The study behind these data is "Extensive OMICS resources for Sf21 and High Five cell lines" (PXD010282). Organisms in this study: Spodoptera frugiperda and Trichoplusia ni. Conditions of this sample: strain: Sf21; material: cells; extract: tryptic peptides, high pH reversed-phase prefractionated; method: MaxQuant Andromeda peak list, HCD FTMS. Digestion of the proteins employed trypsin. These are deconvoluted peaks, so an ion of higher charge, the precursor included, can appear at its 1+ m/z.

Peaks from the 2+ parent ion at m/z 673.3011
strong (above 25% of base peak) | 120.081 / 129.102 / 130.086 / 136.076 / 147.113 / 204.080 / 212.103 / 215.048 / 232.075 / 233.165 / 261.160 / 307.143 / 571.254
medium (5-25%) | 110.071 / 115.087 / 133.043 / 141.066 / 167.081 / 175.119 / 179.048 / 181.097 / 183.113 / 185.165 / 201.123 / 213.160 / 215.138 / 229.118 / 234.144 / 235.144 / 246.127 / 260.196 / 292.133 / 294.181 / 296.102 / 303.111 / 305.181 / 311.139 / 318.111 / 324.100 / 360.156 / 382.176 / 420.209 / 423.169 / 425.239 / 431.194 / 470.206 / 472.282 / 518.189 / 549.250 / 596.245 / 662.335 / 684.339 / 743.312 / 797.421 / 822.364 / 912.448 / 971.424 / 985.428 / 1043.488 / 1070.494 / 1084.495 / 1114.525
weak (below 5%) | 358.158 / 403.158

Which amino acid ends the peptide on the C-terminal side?
Residue: lysine (K).

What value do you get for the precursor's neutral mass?
1344.588 Da, the result of (m/z minus 1.00728) times 2.

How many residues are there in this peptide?
11 amino acid residues.

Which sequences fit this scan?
{"AC(+57.02)AMDLLTYC(+57.02)K": 0.99}

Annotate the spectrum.
129.102: y1-H2O | 130.086: y1-NH3 | 133.043: immonium C(cam) | 136.076: immonium Y | 147.113: y1 | 204.080: a2 | 232.075: b2 | 303.111: b3 | 307.143: y2 | 318.111: int AMD | 360.156: int MDL | 431.194: int AMDL | 470.206: y3 | 549.250: y9-NH3^2 | 571.254: y4 | 684.339: y5 | 797.421: y6 | 912.448: y7 | 1043.488: y8 | 1114.525: y9

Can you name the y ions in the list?
y1, y2, y3, y4, y5, y6, y7, y8 and y9.

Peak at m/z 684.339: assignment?
m/z 684.339 is assigned as y5, that is, the last 5 residues (LTYCK), charge 1+.

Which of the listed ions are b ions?
b2 and b3.

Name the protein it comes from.
SFRICE_007767 (SFRICE_007767, A0A2H1WHZ0, Spodoptera frugiperda), residues 999 to 1009 (other genes whose proteins hold it: 1).